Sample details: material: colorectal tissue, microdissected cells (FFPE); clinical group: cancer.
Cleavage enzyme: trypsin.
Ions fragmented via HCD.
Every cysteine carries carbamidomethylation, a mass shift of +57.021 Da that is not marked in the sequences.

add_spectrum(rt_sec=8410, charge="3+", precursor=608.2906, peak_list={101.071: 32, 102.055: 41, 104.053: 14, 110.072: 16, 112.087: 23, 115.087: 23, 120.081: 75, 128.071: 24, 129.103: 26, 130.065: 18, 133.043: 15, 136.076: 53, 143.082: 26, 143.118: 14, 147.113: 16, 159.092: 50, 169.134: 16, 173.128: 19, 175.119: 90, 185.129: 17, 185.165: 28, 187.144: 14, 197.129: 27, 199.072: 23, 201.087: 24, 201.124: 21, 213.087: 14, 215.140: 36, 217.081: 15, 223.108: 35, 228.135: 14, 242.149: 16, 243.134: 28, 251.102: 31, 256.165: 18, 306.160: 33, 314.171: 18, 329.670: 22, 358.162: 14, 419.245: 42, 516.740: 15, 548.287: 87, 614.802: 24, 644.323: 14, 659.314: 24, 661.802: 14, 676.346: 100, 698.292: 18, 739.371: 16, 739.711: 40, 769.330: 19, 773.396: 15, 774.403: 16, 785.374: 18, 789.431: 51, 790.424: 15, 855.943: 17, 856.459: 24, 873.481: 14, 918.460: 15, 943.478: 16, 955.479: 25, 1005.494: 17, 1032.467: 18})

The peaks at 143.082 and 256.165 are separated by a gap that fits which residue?
Observed 113.083, residue mass 113.084, matched to leucine or isoleucine (L/I).

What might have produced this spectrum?
AALEDSSGSSELQEIMR, 0.99

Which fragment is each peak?
175.119 is y1 +R | 306.160 is y2 +M | 419.245 is y3 +I | 548.287 is y4 +E | 676.346 is y5 +Q | 789.431 is y6 +L | 1005.494 is y8 +SE | 143.082 is b2 +AA | 256.165 is b3 +L | 659.314 is y5-17 | 329.670 is y5-18(2+) | 115.087 is a2 | 314.171 is internal ALE | 358.162 is internal LED | 101.071 is imm. Q | 102.055 is imm. E | 104.053 is imm. M | 112.087 is imm. R-17

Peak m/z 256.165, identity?
m/z 256.165 represents b3, namely the first 3 residues (AAL), charge 1+.

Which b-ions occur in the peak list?
b2 and b3.